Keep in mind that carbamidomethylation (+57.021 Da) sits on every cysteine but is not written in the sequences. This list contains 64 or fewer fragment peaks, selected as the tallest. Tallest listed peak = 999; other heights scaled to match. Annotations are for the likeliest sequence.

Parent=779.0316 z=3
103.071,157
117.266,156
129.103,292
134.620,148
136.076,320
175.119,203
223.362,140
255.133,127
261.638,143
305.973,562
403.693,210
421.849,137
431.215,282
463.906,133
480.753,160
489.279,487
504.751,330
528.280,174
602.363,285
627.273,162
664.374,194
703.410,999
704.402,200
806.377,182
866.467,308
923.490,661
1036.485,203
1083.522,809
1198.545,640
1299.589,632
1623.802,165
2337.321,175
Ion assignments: 136.08 imm Y, 175.12 y1, 403.69 b6^2+, 489.28 y4, 528.28 b4, 602.36 y5, 703.41 y6, 806.38 b6, 866.47 y7, 923.49 y8, 1036.49 b8, 1083.52 y9, 1198.55 y10, 1299.59 y11
Hits: {"RNEKYDMVTDCGYTISQVR": "confident, 99%"}
Chemical formula: C97H155N29O34S2; Calculated monoisotopic mass: 2334.0733 Da; Matched intensity: 63%; Taxon: Homo sapiens; Neutral mass: 2334.073 Da; Stretches of unproven order: R1-K4, Y5-D6, M7-V8, S16-V18

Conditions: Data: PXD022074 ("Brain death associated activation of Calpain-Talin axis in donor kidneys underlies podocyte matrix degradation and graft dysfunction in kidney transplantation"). The sample originates from Homo sapiens. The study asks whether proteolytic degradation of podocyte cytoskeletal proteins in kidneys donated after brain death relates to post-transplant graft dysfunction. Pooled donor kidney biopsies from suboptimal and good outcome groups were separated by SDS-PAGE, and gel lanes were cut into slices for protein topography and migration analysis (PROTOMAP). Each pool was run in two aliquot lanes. The proteins underwent trypsin digestion. Acquisition instrument: Q Exactive HF.